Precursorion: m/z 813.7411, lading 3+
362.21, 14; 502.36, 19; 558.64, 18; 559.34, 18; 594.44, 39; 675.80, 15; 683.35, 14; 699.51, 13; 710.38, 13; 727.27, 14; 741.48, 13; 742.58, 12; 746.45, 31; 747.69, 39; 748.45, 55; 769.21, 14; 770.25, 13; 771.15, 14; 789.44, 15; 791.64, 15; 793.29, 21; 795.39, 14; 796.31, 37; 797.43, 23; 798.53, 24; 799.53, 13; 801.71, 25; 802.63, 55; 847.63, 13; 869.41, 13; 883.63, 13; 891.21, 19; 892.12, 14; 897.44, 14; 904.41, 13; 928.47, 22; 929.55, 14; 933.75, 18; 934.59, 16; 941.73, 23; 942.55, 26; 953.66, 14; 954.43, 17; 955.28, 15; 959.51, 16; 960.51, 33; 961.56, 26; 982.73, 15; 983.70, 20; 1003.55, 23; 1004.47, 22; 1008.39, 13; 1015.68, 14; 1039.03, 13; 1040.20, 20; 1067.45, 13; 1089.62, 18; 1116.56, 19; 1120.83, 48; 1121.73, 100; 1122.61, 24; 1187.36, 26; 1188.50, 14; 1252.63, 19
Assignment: TQGAAAFEGAVIAYEPVW[Dioxidation]AIGTGK (confidence 0.35) or another sequence or form (confidence 0.65)
Neutral mass: 2438.201 Da
Assigned peaks:
362.21, 14 <y4>; 502.36, 19 <?>; 558.64, 18 <?>; 559.34, 18 <?>; 594.44, 39 <b13^2>; 675.80, 15 <b14^2>; 683.35, 14 <?>; 699.51, 13 <?>; 710.38, 13 <?>; 727.27, 14 <?>; 741.48, 13 <?>; 742.58, 12 <?>; 746.45, 31 <?>; 747.69, 39 <?>; 748.45, 55 <?>; 769.21, 14 <?>; 770.25, 13 <?>; 771.15, 14 <?>; 789.44, 15 <?>; 791.64, 15 <?>; 793.29, 21 <?>; 795.39, 14 <?>; 796.31, 37 <?>; 797.43, 23 <?>; 798.53, 24 <?>; 799.53, 13 <?>; 801.71, 25 <?>; 802.63, 55 <?>; 847.63, 13 <?>; 869.41, 13 <?>; 883.63, 13 <?>; 891.21, 19 <?>; 892.12, 14 <?>; 897.44, 14 <y17^2>; 904.41, 13 <b10>; 928.47, 22 <?>; 929.55, 14 <?>; 933.75, 18 <?>; 934.59, 16 <?>; 941.73, 23 <?>; 942.55, 26 <y9-H2O>; 953.66, 14 <?>; 954.43, 17 <?>; 955.28, 15 <?>; 959.51, 16 <?>; 960.51, 33 <y9>; 961.56, 26 <?>; 982.73, 15 <?>; 983.70, 20 <?>; 1003.55, 23 <b11>; 1004.47, 22 <?>; 1008.39, 13 <?>; 1015.68, 14 <?>; 1039.03, 13 <?>; 1040.20, 20 <?>; 1067.45, 13 <?>; 1089.62, 18 <y10>; 1116.56, 19 <b12>; 1120.83, 48 <?>; 1121.73, 100 <?>; 1122.61, 24 <?>; 1187.36, 26 <?>; 1188.50, 14 <?>; 1252.63, 19 <y11>

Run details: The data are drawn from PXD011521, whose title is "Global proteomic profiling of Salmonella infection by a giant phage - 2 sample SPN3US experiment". The sample was digested using trypsin. Instrument: LTQ Orbitrap Velos. MS2 resolution: low (0.5 m/z tolerance).